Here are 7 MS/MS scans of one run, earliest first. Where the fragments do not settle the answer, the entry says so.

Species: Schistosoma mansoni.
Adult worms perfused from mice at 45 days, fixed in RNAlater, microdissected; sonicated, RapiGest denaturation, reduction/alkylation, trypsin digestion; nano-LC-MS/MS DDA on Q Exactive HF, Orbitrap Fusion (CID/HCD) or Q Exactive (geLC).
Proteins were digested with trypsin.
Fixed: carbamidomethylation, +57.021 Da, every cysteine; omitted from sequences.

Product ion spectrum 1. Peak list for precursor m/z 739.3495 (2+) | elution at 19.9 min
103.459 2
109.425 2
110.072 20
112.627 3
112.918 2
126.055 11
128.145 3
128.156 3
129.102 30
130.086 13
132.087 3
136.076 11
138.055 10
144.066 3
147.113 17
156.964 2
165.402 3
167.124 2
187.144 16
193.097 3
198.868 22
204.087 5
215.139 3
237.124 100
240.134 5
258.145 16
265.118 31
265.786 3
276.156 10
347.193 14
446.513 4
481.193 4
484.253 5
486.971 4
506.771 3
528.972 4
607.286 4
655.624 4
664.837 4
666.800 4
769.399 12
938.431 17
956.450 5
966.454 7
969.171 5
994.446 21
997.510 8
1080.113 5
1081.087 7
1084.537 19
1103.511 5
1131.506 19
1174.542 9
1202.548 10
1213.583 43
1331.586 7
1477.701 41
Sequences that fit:
#1 TYESLDREHAEK (confidence 0.99)
Elemental formula: C62H96N18O24 | Calculated mass: 1476.6845 Da | Matched intensity: 73% | Protein match: Reticulocalbin-3 (A0A3Q0KJY8)
Ion assignments:
* 110.072 = imm. H
* 129.102 = y1-H2O
* 130.086 = y1-NH3
* 136.076 = imm. Y
* 147.113 = y1
* 237.124 = a2
* 258.145 = y2-H2O
* 265.118 = b2
* 276.156 = y2
* 347.193 = y3
* 481.193 = b4
* 484.253 = y4
* 769.399 = y6
* 966.454 = a8
* 994.446 = b8
* 997.510 = y8
* 1084.537 = y9
* 1103.511 = a9
* 1131.506 = b9
* 1174.542 = a10
* 1202.548 = b10
* 1213.583 = y10
* 1331.586 = b11
* 1477.701 = prec

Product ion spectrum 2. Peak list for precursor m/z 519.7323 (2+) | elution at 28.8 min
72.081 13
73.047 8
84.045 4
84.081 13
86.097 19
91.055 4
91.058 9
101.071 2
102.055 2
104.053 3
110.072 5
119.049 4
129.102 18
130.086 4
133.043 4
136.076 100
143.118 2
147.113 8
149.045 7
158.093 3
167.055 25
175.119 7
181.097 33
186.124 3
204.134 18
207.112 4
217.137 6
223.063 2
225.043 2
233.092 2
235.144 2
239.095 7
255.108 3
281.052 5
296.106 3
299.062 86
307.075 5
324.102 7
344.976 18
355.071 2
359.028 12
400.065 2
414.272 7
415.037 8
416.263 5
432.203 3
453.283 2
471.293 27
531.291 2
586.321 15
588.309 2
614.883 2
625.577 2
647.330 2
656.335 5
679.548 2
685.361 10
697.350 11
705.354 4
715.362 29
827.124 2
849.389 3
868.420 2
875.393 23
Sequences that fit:
#1 YCEDGPLGK (confidence 0.99)
Elemental formula: C44H67N11O16S | Calculated mass: 1037.4488 Da | Matched intensity: 48% | Protein match: Protein kinase domain-containing protein (A0A3Q0KTA0)
Ion assignments:
* 84.045 = imm. E-H2O
* 84.081 = imm. K-NH3
* 86.097 = imm. L/I
* 102.055 = imm. E
* 129.102 = y1-H2O
* 130.086 = y1-NH3
* 133.043 = imm. C(cam)
* 136.076 = imm. Y
* 147.113 = y1
* 186.124 = y2-H2O
* 204.134 = y2
* 296.106 = a2
* 324.102 = b2
* 414.272 = y4
* 471.293 = y5
* 586.321 = y6
* 697.350 = y7-H2O
* 715.362 = y7
* 875.393 = y8

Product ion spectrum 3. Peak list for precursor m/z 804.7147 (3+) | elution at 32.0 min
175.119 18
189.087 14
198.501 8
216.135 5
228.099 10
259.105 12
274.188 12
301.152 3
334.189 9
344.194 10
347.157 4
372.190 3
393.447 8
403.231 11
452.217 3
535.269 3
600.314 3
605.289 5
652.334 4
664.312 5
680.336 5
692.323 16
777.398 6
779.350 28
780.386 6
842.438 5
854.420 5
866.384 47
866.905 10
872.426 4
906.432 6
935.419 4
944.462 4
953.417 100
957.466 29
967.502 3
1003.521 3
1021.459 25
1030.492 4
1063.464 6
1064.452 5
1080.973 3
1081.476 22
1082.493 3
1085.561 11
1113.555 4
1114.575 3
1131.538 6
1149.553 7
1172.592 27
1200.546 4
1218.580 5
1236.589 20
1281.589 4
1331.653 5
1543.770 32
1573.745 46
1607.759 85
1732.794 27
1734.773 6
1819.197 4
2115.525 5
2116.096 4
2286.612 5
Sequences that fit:
#1 TSGTPVHPPQESLQSSSSSDEVR (confidence 0.99)
Elemental formula: C98H158N30O41 | Calculated mass: 2411.1201 Da | Matched intensity: 48% | Protein match: UBX domain-containing protein 4 (A0A3Q0KDE0)
Ion assignments:
* 175.119 = y1
* 189.087 = b2
* 228.099 = b3-H2O
* 274.188 = y2
* 334.189 = internal PVH
* 347.157 = b4
* 403.231 = y3
* 452.217 = internal PPQE
* 605.289 = y5
* 652.334 = internal PPQESL
* 680.336 = b7
* 692.323 = y6
* 777.398 = b8
* 779.350 = y7
* 866.384 = y8
* 866.905 = y16²⁺
* 935.419 = y17²⁺
* 953.417 = y9
* 1063.464 = y10-H2O
* 1064.452 = y10-NH3
* 1081.476 = y10
* 1131.538 = b11
* 1200.546 = b12-H2O
* 1218.580 = b12
* 1281.589 = y12
* 1331.653 = b13
* 1732.794 = y16

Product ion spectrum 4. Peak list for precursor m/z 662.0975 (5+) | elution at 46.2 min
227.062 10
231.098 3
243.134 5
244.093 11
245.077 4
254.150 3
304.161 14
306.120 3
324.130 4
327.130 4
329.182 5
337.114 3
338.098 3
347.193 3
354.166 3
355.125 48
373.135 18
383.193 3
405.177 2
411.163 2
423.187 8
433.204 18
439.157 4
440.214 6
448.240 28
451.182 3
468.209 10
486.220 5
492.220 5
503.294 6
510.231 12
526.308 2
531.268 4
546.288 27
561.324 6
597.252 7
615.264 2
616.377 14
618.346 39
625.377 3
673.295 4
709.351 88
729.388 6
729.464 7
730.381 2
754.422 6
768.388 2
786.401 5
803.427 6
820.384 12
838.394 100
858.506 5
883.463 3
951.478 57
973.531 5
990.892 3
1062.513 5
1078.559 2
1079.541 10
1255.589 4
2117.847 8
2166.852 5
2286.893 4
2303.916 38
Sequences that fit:
#1 HGESVYNEENRFCGWHDADLSGQGITEAK (confidence 0.90)
Elemental formula: C140H204N42O50S | Calculated mass: 3305.4432 Da | Matched intensity: 32% | Protein match: 2,3-bisphosphoglycerate-dependent phosphoglycerate mutase (Smp_096760, G4VJD5)
Ion assignments:
* 306.120 = b3-H2O
* 324.130 = b3
* 329.182 = y3-H2O
* 347.193 = y3
* 355.125 = internal NEE-H2O
* 373.135 = internal NEE
* 411.163 = b4
* 439.157 = internal HDAD
* 448.240 = y4
* 492.220 = b5-H2O
* 510.231 = b5
* 561.324 = y5
* 618.346 = y6
* 673.295 = b6
* 786.401 = y8-NH3
* 803.427 = y8
* 2117.847 = b17
* 2286.893 = b19-NH3
* 2303.916 = b19

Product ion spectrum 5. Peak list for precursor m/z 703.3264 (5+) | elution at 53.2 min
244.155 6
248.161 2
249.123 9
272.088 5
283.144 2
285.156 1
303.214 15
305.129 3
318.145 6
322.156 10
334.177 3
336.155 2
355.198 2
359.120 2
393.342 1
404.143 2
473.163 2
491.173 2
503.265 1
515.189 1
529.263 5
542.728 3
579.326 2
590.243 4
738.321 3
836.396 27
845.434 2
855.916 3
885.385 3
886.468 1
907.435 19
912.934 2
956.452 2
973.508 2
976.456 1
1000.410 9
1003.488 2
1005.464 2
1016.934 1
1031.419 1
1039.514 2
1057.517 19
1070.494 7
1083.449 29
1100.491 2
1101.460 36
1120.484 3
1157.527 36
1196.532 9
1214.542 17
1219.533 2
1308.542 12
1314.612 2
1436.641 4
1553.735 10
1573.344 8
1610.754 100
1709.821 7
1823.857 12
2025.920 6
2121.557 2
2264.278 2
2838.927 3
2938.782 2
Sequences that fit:
#1 ANNSVHDFDTIVSSDSNVGGTESWREEFEKR (confidence 0.90)
Elemental formula: C148H222N44O56 | Calculated mass: 3511.5876 Da | Matched intensity: 53% | Protein match: Clathrin light chain (G4VKR5)
Ion assignments:
* 303.214 = y2
* 404.143 = internal SDSN
* 515.189 = internal HDFD
* 579.326 = y4
* 738.321 = b7
* 885.385 = b8
* 1000.410 = b9
* 1083.449 = b10-H2O
* 1100.491 = y19²⁺
* 1101.460 = b10
* 1196.532 = b11-H2O
* 1214.542 = b11
* 1314.612 = y23²⁺
* 1436.641 = y25-H2O²⁺
* 1553.735 = y12
* 1610.754 = y13
* 1709.821 = y14
* 1823.857 = y15
* 2025.920 = y17
Probable co-eluting peptide: TFSYAGFEMQPK/2 at m/z 703.33, with b2 249.123, b3 336.155, y4 503.265, y7 836.396, y8 907.435, y9 1070.494, y10 1157.527

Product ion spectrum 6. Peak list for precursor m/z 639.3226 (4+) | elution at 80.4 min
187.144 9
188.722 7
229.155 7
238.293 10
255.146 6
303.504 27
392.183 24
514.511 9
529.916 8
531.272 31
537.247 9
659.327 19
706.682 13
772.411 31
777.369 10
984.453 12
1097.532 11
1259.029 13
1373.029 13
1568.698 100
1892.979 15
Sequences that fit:
#1 LTWSHKLAEMAQEWALQCVPR (confidence 0.60)
Ion assignments:
* 187.144 = a2
* 255.146 = y2-NH3
* 531.272 = y4
* 659.327 = y5
* 772.411 = y6

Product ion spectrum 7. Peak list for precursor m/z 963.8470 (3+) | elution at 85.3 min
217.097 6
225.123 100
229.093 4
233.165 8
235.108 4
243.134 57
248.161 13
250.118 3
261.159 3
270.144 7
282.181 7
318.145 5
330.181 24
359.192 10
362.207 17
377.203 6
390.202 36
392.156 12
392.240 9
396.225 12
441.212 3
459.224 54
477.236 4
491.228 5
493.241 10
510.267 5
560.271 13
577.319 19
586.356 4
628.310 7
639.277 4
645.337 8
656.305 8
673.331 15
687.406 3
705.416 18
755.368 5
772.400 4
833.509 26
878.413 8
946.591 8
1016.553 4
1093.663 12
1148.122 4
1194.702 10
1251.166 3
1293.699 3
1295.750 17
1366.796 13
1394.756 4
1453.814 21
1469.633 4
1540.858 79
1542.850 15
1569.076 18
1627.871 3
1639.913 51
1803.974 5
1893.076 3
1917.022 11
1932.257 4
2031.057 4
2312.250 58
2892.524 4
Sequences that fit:
#1 [Acetyl]-SLFSTPALNNYVSSATTFIKKSIETK (confidence 0.99)
Elemental formula: C131H209N31O42 | Calculated mass: 2888.5171 Da | Matched intensity: 81%
Ion assignments:
* 217.097 = internal FS-H2O
* 225.123 = b2-H2O
* 229.093 = internal NN
* 233.165 = internal LF-CO
* 235.108 = internal FS
* 243.134 = b2
* 248.161 = y2
* 261.159 = internal LF
* 270.144 = internal TPA
* 282.181 = internal PAL
* 359.192 = y3-H2O
* 362.207 = a3
* 377.203 = y3
* 390.202 = b3
* 392.156 = internal NNY
* 396.225 = internal PALN
* 459.224 = b4-H2O
* 477.236 = b4
* 491.228 = internal NNYV
* 510.267 = internal PALNN
* 560.271 = b5-H2O
* 577.319 = y5
* 673.331 = internal PALNNY
* 687.406 = y6-H2O
* 705.416 = y6
* 833.509 = y7
* 946.591 = y8
* 1093.663 = y9
* 1194.702 = y10
* 1295.750 = y11
* 1366.796 = y12
* 1453.814 = y13
* 1540.858 = y14
* 1639.913 = y15
* 1917.022 = y17
* 2031.057 = y18
* 2312.250 = y21